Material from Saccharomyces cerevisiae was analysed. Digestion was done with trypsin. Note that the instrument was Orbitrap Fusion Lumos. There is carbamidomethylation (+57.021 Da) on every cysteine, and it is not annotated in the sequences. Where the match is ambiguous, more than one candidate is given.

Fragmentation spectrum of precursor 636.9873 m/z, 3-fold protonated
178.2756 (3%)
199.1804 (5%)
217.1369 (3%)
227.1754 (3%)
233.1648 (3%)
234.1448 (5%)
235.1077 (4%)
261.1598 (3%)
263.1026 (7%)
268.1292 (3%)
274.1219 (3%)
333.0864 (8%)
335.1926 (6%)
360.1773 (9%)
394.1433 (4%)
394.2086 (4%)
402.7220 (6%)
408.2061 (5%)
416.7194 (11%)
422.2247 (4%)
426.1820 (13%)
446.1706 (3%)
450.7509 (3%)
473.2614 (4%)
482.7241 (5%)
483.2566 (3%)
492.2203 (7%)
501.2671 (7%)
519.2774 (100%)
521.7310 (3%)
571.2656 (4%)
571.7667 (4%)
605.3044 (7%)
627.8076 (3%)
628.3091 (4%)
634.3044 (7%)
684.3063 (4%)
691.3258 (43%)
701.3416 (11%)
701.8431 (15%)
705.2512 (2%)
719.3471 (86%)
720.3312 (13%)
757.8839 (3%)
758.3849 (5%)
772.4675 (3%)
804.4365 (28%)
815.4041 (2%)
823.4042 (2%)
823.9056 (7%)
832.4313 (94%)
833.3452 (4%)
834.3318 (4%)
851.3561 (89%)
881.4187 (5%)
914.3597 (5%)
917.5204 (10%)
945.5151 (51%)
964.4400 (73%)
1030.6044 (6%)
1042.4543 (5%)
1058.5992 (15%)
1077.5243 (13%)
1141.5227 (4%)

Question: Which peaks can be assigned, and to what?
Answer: 234.1448 is y2 | 335.1926 is y3 | 422.2247 is y4 | 519.2774 is y5 | 634.3044 is y6 | 691.3258 is y7 | 851.3561 is y8 | 426.1820 is y8^2 | 964.4400 is y9 | 482.7241 is y9^2 | 1077.5243 is y10 | 492.2203 is b4 | 605.3044 is b5 | 719.3471 is b6 | 360.1773 is b6^2 | 832.4313 is b7 | 416.7194 is b7^2 | 945.5151 is b8 | 473.2614 is b8^2 | 1058.5992 is b9 | 501.2671 is y5-H2O | 833.3452 is y8-H2O | 834.3318 is y8-NH3 | 757.8839 is y14-H2O^2 | 701.3416 is b6-H2O | 815.4041 is b7-NH3 | 408.2061 is b7-NH3^2 | 804.4365 is a7 | 917.5204 is a8 | 1030.6044 is a9 | 199.1804 is int IL-CO | 227.1754 is int IL | 274.1219 is int LC | 333.0864 is int CGD | 446.1706 is int LCGD | 758.3849 is y14-H2O^2 iso1

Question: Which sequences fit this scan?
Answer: YRGDINILLCGDPSTSK
Confidence in the match: 0.99

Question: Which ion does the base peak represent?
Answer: m/z: 519.2774 | Ion: y5 | Description: the last 5 residues (PSTSK), charge 1+

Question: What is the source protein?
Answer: DNA replication licensing factor MCM4 (MCM4, P30665), residues 558 to 574.

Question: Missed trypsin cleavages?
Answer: After R2; 1 in total.

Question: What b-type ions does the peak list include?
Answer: b4, b5, b6, b7, b8 and b9.